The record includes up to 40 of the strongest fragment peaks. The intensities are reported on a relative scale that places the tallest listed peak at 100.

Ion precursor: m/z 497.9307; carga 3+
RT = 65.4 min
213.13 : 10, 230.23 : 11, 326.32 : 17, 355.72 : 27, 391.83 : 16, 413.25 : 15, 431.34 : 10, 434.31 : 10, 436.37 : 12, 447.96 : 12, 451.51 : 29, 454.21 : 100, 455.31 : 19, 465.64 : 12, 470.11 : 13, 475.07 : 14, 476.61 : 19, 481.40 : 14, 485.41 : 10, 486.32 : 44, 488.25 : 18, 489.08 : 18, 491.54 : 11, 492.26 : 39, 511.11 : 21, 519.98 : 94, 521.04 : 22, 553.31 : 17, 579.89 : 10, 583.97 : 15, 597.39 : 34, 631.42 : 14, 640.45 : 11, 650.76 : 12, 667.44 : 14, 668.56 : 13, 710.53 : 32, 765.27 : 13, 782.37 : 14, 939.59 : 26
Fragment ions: [(213.13, "y2+ +GH"), (326.32, "y3+ +L"), (454.21, "y4+ +Q"), (553.31, "y5+ +V"), (667.44, "y6+ +N"), (782.37, "y7+ +D"), (391.83, "y7++"), (434.31, "b1+ +[TMTpro]-E"), (597.39, "b2+ +Y"), (710.53, "b3+ +L"), (939.59, "b5+ +DN"), (519.98, "b6++ +V"), (583.97, "b7++ +Q"), (640.45, "b8++ +L"), (436.37, "y4-H2O+"), (631.42, "b8-H2O++"), (492.26, "precursor-H2O+++"), (455.31, "y4+ isotope")]
Interpretation: [TMTpro]-EYLDNVQLGH
Confidence: 0.99
Not ruled out: none close
Modified residues: a TMTpro tag on the N-terminus | Chemical formula: C60[13C]7H103N15[15N]2O21 | Error: +0.9 ppm | Share of listed intensity explained: 57% | Bond coverage: 8 of 9 | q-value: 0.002 | From protein: ATP-binding cassette sub-family D member 3 (Abcd3, P55096) | Location: 544-553 | Organism: Mus musculus | Observed mass: 1490.770 Da

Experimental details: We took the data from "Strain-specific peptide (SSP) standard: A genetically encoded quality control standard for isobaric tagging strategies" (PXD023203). Biological source: Mus musculus. The digest was prepared with trypsin. Spectra were recorded on Orbitrap Eclipse using CID fragmentation. Low-resolution MS/MS; allow 0.5 m/z on fragment masses.